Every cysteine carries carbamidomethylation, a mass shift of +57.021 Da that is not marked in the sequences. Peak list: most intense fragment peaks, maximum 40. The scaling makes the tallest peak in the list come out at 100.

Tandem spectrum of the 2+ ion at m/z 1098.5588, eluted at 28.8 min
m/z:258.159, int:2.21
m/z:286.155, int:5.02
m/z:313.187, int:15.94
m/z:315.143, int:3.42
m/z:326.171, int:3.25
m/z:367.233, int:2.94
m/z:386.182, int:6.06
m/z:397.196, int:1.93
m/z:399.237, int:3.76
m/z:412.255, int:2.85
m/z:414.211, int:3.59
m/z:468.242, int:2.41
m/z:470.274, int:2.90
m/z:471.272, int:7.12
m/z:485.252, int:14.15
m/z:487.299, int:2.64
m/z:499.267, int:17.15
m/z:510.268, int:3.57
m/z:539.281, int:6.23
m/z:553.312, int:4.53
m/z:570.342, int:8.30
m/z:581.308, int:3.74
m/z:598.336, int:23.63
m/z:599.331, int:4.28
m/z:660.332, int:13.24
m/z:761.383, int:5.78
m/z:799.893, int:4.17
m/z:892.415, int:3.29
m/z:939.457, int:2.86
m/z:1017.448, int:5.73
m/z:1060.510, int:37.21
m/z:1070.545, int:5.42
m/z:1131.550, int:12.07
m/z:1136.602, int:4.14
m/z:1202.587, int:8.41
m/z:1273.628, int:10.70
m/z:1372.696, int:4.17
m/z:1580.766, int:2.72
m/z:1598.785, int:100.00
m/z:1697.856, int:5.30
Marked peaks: 660.332 = y7, 761.383 = y8, 892.415 = y9, 1060.510 = y11, 1131.550 = y12, 1202.587 = y13, 1273.628 = y14, 1372.696 = y15, 1598.785 = y17, 799.893 = y17 2+, 1697.856 = y18, 313.187 = b3, 499.267 = b4, 598.336 = b5, 1136.602 = b11, 1580.766 = y17-H2O, 581.308 = b5-NH3, 471.272 = a4, 570.342 = a5, 258.159 = internal-WV-CO, 286.155 = internal-WV, 315.143 = internal-QW, 326.171 = internal-VPE, 386.182 = internal-AQW, 414.211 = internal-QWV, 468.242 = internal-PEVAA, 485.252 = internal-AQWV, 539.281 = internal-PEVAAA
Peptide: IAQWVPEVAAAPAMTPSQGGSK
Confidence: near certain, 99%
Chemical formula: C97H154N26O30S | Mass error: -0.7 ppm | Backbone bonds with an ion: 11 of 21 | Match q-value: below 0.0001 | Species: Myxococcus xanthus | Observed mass: 2195.103 Da

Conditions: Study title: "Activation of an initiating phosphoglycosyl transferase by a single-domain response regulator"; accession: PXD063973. The sample analysed here came from Myxococcus xanthus DK 1622. Experimental condition: strain: DK1622 background; material: cells. Cleavage enzyme: trypsin. MS2 spectra: HCD, acquired on Orbitrap Exploris 480.